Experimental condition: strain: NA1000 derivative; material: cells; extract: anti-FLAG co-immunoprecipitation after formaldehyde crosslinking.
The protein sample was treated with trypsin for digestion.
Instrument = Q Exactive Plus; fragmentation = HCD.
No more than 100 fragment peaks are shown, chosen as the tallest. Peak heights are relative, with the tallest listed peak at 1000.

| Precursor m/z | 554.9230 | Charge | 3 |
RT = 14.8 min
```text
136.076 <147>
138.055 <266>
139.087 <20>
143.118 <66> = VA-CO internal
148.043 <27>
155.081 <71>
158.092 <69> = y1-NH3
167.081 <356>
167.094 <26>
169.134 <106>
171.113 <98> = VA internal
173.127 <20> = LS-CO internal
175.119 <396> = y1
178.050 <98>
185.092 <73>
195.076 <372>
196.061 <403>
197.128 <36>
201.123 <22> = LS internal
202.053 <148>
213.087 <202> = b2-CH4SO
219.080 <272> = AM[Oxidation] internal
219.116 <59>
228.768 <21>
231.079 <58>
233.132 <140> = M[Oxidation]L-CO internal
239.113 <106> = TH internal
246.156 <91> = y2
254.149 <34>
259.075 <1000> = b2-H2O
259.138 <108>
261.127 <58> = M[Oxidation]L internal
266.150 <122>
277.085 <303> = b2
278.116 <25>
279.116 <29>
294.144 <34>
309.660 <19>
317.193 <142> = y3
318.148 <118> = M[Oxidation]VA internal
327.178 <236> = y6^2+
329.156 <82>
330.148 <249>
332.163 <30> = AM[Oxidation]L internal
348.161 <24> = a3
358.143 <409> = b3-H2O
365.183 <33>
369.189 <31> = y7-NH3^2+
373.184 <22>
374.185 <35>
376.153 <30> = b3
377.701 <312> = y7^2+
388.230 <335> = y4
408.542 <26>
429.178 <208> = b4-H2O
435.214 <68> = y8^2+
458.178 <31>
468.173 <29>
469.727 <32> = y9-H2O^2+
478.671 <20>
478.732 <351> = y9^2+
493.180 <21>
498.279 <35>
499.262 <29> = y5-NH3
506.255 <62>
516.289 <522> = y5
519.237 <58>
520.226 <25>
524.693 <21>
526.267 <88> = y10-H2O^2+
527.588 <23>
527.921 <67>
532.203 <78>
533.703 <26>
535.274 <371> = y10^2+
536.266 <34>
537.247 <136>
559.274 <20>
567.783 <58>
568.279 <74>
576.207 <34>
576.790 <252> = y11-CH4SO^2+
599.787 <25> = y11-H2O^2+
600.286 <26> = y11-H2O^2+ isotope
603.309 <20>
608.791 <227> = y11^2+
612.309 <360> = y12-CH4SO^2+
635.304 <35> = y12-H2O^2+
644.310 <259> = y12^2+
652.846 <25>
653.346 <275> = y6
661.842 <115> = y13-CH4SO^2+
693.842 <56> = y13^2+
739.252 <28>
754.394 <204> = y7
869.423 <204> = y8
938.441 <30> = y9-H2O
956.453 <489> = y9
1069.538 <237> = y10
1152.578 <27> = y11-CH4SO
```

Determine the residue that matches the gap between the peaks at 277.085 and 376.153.
With a residue mass of 99.068, valine (V) matches the gap of 99.068.

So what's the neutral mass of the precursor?
With 1.00728 as the proton mass, (m/z − 1.00728) × 3 = 1661.747 Da.

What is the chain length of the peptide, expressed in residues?
It contains 15 residues.

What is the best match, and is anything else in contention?
EM[Oxidation]VAM[Oxidation]LSDTHQAAAR [99%]

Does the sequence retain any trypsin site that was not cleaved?
Zero missed sites.

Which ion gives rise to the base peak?
m/z 259.075 represents b2-H2O, namely the first 2 residues (EM), charge 1+ after loss of water.

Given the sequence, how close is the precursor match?
A theoretical m/z of 554.9240 puts the error at -1.8 ppm.

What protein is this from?
Soluble lytic murein transglycosylase SdpA (sdpA, A0A0H3C7P1), residues 224 to 238.